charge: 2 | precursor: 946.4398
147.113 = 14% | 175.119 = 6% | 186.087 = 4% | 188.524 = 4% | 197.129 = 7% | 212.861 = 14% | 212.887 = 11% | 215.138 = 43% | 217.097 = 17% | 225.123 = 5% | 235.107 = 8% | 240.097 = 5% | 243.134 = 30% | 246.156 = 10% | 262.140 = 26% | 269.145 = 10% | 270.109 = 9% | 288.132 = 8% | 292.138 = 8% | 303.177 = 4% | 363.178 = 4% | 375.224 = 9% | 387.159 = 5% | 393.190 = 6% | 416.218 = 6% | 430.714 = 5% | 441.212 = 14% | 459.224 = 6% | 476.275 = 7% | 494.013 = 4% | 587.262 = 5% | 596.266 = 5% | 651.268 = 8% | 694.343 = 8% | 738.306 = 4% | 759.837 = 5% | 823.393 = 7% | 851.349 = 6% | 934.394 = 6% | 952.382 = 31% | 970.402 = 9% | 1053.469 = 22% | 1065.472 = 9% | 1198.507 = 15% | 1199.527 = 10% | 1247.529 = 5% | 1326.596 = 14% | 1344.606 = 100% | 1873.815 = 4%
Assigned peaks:
ion	m/z
y1	147.11
y2	262.14
y3	375.22
y4	476.28
y6	694.34
y7	823.39
y9	1053.47
y12	1344.61
b2	243.13
y10-NH3²⁺	587.26
y12-H2O	1326.60
b2-H2O	225.12
b4-H2O	459.22
a2	215.14
FS-H2O internal	217.10
FS internal	235.11
PGH internal	292.14
APGH internal	363.18
PGHT internal	393.19
PGHTEE internal	651.27
Top hit: ELFSAPGHTEESMTIDK, confident, 99%
PTMs: none; Calculated monoisotopic mass: 1890.8669 Da; Protein's organism: Homo sapiens; Neutral mass: 1890.865 Da; Residues whose order the peaks leave open: E1-L2, F3-A5, P6-H8, T9-E10, S12-M13

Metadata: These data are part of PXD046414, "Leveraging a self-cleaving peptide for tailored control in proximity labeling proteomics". Sample organism: Homo sapiens. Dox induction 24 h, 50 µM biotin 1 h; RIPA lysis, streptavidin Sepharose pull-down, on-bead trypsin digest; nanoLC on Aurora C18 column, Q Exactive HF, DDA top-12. Conditions of this sample: material: cells; extract: streptavidin pull-down of biotinylated proteins. The protease used was trypsin. Instrument for these spectra: Q Exactive HF. Fragments with a clear isotope pattern were recalculated as singly charged ions.